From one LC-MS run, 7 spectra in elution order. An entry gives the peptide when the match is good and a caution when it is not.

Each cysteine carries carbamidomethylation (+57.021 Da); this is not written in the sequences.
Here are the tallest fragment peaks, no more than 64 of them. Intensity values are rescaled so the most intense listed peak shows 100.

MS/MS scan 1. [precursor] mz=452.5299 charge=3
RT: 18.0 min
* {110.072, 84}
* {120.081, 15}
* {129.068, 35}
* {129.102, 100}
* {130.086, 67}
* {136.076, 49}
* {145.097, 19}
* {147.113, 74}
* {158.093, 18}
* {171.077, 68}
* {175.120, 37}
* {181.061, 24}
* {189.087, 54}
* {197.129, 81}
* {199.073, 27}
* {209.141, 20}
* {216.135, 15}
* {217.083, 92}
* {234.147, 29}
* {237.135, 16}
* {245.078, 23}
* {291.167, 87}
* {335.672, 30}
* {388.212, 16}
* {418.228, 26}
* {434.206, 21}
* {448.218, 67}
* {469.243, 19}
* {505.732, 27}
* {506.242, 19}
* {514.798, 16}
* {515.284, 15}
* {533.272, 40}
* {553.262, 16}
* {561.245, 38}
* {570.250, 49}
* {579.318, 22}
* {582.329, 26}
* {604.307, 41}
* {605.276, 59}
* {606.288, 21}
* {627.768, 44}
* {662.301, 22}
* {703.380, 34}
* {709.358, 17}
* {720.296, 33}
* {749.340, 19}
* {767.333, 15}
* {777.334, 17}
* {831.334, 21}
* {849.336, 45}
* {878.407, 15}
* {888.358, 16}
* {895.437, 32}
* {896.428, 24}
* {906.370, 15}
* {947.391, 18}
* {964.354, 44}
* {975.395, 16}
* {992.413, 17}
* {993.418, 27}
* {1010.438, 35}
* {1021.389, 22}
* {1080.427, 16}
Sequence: no peptide assigned

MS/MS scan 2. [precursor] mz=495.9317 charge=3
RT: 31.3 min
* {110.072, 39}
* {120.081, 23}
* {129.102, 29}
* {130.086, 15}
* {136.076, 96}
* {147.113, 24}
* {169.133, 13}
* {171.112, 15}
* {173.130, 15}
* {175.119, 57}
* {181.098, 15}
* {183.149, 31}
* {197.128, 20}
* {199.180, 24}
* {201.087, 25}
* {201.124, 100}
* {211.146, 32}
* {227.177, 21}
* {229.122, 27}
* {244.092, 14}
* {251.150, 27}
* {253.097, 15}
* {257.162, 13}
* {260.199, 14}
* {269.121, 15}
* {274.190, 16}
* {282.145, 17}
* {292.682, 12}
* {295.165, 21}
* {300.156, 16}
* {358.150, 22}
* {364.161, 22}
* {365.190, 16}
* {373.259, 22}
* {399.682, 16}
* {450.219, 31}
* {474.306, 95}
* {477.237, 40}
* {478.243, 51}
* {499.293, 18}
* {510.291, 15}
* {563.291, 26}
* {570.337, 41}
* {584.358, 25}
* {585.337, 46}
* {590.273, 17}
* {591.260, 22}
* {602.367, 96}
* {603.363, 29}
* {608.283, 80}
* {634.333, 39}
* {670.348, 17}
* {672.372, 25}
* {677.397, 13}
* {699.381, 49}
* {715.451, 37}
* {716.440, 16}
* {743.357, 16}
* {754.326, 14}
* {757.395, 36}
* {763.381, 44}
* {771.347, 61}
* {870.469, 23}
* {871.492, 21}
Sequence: IHNNEYLQTVVR
Confidence: high
Theoretical neutral mass: 1484.7736 Da
Mass error: -0.2 ppm
Matched intensity: 47%
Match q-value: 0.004
Stretches of unproven order: I1-H2, N3-E5
Fragment annotation:
ion	m/z
int(TV)	201.124
y_5	602.367
immonium Y	136.076
y_4	474.306
b_5	608.283
b_6	771.347
y_1	175.119
y_5-NH3	585.337
immonium H	110.072
y_6	715.451
b_2	251.150
y_5-H2O	584.358
b_5-NH3	591.260
y_3	373.259
b_5-H2O	590.273
y_2	274.190
a_6	743.357
int(TV-CO)	173.130
b_6-NH3	754.326
y_2-NH3	257.162
y_5-H2O^2	292.682

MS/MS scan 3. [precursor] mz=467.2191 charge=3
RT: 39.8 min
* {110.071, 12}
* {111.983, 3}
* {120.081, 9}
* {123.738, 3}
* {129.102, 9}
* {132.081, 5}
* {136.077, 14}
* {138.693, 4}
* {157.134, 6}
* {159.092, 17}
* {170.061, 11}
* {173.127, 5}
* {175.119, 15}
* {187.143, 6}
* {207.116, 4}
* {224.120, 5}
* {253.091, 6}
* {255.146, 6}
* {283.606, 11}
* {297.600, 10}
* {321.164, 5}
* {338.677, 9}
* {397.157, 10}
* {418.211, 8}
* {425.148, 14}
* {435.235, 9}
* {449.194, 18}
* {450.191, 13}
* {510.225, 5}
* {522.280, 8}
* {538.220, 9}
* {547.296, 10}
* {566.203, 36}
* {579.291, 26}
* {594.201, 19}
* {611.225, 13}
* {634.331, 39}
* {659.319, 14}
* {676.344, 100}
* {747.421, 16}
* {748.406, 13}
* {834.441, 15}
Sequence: WGDDHIPGSPYR
Confidence: fairly high
Theoretical neutral mass: 1398.6317 Da
Mass error: +2.7 ppm
Matched intensity: 42%
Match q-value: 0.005
Stretches of unproven order: W1-H5, G8-S9, P10-Y11
Fragment annotation:
ion	m/z
y_6	676.344
y_5	579.291
immonium W	159.092
y_1	175.119
y_6-NH3	659.319
immonium Y	136.077
b_5	611.225
immonium H	110.071
y_3	435.235
y_6^2	338.677
y_3-NH3	418.211

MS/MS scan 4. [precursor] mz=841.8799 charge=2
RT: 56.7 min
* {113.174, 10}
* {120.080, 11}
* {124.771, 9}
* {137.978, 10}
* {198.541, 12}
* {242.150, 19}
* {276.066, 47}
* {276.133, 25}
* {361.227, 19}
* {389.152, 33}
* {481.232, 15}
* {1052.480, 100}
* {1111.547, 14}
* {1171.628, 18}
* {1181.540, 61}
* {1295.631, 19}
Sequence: CDILEPATMQGYER
Confidence: fairly high
Theoretical neutral mass: 1681.7440 Da
Mass error: +0.7 ppm
Matched intensity: 57%
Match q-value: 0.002
Stretches of unproven order: C1-D2, P6-R14
Fragment annotation:
ion	m/z
y_9	1052.480
y_10	1181.540
b_2	276.066
b_3	389.152

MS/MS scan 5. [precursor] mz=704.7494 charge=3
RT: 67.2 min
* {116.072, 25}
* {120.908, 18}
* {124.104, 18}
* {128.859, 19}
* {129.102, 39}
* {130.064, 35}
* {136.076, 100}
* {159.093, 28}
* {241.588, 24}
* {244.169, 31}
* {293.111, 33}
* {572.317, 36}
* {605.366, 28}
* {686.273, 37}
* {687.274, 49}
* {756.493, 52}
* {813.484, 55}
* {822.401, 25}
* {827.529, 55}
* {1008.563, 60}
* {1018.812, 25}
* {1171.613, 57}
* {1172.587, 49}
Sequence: none found

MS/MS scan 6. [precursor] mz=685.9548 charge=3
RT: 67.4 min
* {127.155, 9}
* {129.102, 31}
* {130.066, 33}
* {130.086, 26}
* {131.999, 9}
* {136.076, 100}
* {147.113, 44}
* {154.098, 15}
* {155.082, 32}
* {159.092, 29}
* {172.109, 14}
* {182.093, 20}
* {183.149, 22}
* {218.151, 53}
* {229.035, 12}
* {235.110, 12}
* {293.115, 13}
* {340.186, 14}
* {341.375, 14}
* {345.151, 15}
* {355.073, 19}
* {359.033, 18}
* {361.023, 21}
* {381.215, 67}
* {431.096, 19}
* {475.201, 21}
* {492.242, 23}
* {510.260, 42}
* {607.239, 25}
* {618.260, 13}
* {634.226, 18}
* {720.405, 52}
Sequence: unassigned

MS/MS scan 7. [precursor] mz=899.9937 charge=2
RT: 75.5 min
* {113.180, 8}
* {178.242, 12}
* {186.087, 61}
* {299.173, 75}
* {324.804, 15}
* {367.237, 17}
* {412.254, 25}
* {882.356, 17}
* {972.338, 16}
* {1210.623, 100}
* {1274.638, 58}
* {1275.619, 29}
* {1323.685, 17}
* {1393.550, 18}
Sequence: GQILLPQM[+15.9949]DEVISAIR
Confidence: fairly high
Theoretical neutral mass: 1797.9659 Da
Mass error: +3.9 ppm
Matched intensity: 47%
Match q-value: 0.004
Stretches of unproven order: G1-Q2, P6-R16
Fragment annotation:
ion	m/z
b_3	299.173
b_2	186.087
y_11	1274.638
b_4	412.254

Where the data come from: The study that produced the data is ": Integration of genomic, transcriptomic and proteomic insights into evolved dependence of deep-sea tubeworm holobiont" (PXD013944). Metaproteomic profiling of the symbiont-bearing trophosome of a methane-seep tubeworm, integrated with symbiont genome and holobiont transcriptome data, to study host-symbiont interdependence. Trophosome tissue from three individuals served as replicates; there are no experimental treatment groups. Sample details: organism: Paraescarpia echinospica with endosymbiont; material: trophosome; setting: deep-sea cold seep. Proteolytic enzyme: trypsin. Spectra from LTQ Orbitrap.